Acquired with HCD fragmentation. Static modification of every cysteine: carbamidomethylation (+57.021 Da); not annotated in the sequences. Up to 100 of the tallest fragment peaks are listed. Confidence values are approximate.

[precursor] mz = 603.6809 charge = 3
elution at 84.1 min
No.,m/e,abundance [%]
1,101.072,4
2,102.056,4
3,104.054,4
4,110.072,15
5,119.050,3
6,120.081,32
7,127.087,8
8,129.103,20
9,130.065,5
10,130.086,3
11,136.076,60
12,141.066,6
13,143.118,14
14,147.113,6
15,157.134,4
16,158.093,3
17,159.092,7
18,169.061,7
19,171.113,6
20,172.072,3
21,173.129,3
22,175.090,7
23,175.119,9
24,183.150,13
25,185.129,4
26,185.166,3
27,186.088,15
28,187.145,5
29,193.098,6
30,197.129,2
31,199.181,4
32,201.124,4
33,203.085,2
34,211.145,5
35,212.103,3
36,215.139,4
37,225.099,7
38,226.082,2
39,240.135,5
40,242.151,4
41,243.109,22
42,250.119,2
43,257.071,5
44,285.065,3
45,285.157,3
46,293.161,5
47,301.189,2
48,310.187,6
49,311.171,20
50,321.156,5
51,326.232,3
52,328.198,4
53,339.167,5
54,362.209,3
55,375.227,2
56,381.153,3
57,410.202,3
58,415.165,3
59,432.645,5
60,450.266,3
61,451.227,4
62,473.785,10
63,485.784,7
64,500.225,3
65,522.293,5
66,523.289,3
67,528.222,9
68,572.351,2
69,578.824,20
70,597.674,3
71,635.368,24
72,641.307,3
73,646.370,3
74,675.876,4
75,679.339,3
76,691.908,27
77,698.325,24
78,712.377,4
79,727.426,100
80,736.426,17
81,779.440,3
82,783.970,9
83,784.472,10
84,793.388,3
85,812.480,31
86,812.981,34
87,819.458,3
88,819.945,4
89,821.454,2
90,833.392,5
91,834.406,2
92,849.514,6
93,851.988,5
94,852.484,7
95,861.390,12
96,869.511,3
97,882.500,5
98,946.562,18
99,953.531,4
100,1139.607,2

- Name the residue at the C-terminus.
  Arginine (R).

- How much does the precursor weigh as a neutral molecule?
  The calculation (m/z − 1.00728) × 3 returns 1808.021 Da.

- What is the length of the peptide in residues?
  The peptide has 16 residues.

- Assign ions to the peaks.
  175.119 is y1+ | 646.370 is y5+ | 450.266 is y7++ | 485.784 is y8++ | 578.824 is y9++ | 635.368 is y10++ | 691.908 is y11++ | 727.426 is y12++ | 783.970 is y13++ | 812.480 is y14++ | 186.088 is b2+ | 243.109 is b3+ | 882.500 is y7-NH3+ | 953.531 is y8-NH3+ | 1139.607 is y9-NH3+ | 169.061 is b2-NH3+ | 225.099 is b3-H2O+ | 226.082 is b3-NH3+ | 339.167 is b4-NH3+ | 410.202 is b5-NH3+ | 523.289 is b6-NH3+ | 158.093 is a2+ | 597.674 is p-H2O+++ | 143.118 is internal-GI-CO | 157.134 is internal-IA-CO | 171.113 is internal-GI | 172.072 is internal-NG | 185.129 is internal-IA | 242.151 is internal-GIA | 285.157 is internal-NGI | 120.081 is imm F | 159.092 is imm W | 784.472 is y13++ isotope | 812.981 is y14++ isotope

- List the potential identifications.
  1) ANGIALLWAPRPFNLR (99%)

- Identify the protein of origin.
  Pre-mRNA-processing-splicing factor 8 (PRPF8, Q6P2Q9), residues 399 to 414.

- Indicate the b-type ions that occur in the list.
  b2 and b3.